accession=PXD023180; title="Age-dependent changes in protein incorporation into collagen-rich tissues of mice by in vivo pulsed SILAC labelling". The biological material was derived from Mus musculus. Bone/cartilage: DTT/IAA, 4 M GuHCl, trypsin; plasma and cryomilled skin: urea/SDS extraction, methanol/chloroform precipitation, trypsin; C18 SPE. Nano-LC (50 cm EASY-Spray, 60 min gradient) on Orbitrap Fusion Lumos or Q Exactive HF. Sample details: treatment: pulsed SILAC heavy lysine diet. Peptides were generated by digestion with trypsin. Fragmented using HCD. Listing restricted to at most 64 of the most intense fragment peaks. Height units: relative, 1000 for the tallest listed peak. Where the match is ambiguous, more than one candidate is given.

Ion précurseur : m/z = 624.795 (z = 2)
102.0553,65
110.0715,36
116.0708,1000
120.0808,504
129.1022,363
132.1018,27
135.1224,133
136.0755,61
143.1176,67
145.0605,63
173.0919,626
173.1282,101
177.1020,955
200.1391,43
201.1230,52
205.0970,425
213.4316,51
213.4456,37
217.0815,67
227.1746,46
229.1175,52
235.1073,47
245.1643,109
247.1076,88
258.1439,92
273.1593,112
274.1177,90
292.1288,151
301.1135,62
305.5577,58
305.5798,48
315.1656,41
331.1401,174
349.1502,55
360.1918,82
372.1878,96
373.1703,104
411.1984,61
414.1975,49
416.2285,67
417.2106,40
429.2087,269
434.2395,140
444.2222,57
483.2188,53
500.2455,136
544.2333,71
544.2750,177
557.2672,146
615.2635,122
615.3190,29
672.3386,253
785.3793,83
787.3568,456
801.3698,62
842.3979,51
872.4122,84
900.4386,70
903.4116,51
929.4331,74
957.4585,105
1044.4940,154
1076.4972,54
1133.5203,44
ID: GFSGLDGAKGDAGP
Reliability: high
Other candidates: -
Mods: none
Chemical formula: C53H81N15O20
Share of listed intensity explained: 63%
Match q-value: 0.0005
Species: Mus musculus
Neutral mass: 1247.575 Da
Stretches of unproven order: G1-F2, D6-A8, G10-A12
Assignments:
y_1: 116.07
a_2: 177.10
y_2: 173.09
imm F: 120.08
y_9: 787.36
b_2: 205.10
y_6: 544.28
b_4-H2O: 331.14
y_12: 1044.49
b_3: 292.13
y_11: 957.46
int(SGLD): 373.17
int(DGAK): 372.19
int(SGL): 258.14
b_3-H2O: 274.12
y_10: 900.44
int(SG): 145.06
int(GDAG): 301.11
b_5-H2O: 444.22
b_4: 349.15
b_12: 1076.50
int(LD-CO): 201.12
int(LD): 229.12
int(FS): 235.11
b_13: 1133.52
int(AK): 200.14
b_9++: 417.21